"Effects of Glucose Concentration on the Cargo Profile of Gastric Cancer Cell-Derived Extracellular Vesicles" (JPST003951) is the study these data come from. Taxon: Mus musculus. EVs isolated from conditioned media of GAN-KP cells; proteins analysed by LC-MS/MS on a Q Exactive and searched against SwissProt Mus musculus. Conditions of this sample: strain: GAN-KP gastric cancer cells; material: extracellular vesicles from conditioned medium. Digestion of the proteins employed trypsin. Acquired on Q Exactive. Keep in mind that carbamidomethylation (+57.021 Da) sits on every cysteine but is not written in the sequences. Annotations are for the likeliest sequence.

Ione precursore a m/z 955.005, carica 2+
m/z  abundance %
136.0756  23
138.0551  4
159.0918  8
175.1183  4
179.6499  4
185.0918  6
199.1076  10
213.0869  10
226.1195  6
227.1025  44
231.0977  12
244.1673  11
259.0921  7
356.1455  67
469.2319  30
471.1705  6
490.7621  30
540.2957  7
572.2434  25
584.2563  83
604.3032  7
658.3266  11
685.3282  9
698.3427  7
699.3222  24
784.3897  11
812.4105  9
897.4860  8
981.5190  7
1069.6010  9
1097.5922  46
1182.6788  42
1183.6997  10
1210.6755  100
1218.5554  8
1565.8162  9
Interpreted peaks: y2 (231.0977), y6 (699.3222), y7 (812.4105), b5 (572.2434), b6 (685.3282), b7 (784.3897), b8 (897.4860), b10 (1097.5922), b11 (1210.6755), b14 (1565.8162), y2-H2O (213.0869), y5-H2O (584.2563), b9-NH3 (981.5190), b9-H2O^2+ (490.7621), b10-H2O^2+ (540.2957), a10 (1069.6010), a11 (1182.6788), int(PE-CO) (199.1076), int(PE) (227.1025), int(EE) (259.0921), int(PEE) (356.1455), int(IPEE) (469.2319)
Peptide: RGNEDIVITVIPEEIDP
Estimated confidence: near certain
Modifications: none
Formula: C83H137N21O30
Theoretical neutral mass: 1907.9840 Da
Backbone bonds with an ion: 8 of 16
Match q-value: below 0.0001
Protein: Serine protease HTRA1 (Htra1, Q9R118)
Residues the ladder does not order: R1-D5, T9-V10, P12-E14, D16-P17